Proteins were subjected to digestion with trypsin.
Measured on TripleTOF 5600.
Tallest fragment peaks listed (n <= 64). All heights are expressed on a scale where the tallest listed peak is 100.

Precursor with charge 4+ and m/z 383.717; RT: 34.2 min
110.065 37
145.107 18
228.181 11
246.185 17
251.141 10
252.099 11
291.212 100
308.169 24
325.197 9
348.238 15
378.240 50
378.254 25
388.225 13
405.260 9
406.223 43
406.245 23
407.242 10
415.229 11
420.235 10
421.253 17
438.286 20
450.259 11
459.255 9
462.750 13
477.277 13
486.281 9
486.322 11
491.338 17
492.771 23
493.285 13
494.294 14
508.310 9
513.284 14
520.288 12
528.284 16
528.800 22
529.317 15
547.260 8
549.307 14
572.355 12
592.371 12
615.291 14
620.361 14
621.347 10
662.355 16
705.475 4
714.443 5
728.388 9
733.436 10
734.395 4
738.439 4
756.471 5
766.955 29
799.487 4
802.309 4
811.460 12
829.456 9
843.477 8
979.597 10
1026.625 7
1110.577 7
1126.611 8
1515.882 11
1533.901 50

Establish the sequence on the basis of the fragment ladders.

The precursor ion at m/z 383.717 carries charge 4+, so its neutral mass is 1530.839 Da.

y series | from C-terminus | start H2O + H+ (19.018):
y1 291.212: +272.194 = K(+144.10)
y2 406.245: +115.033 = D
y3 477.277: +71.032 = A
y5 662.355: +185.078 = a gap that may be A + N, or G + Q (this step gives no order)
Last y ion to MH+: 869.49 = a gap, not read here

For the b series, read from the N-terminus and start from a proton (1.007):
b1 308.169: +307.162 = Y with the terminal +144.10
b2 421.253: +113.084 = L/I
b3 549.307: +128.054 = Q
b4 620.361: +71.054 = A
b5 733.436: +113.075 = L/I
b ion 1126.611: +393.175 = a gap, not read here
Gap between the last b ion and the whole peptide (MH+, less water): 387.22 = a gap that may be D + K(+144.10) (this step gives no order)

From b 733.436, y 662.355 and the neutral mass: 137.06 = H

These singly charged ions give only part of the sequence: (+144.10)-YLQALH<gap 185.078>ADK(+144.10). I and L are not distinguished.

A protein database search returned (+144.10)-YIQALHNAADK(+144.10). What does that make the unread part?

185.078 = NA (calculated 185.080)
The peptide's calculated mass is 1530.840 Da.

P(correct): 99%
Fragment assignments:
291.212 y(1)
406.245 y(2)
477.277 y(3)
662.355 y(5)
308.169 b(1)
421.253 b(2)
549.307 b(3)
620.361 b(4)
733.436 b(5)
492.771 b(7)^2
528.284 b(8)^2
1126.611 b(9)
388.225 y(2)-18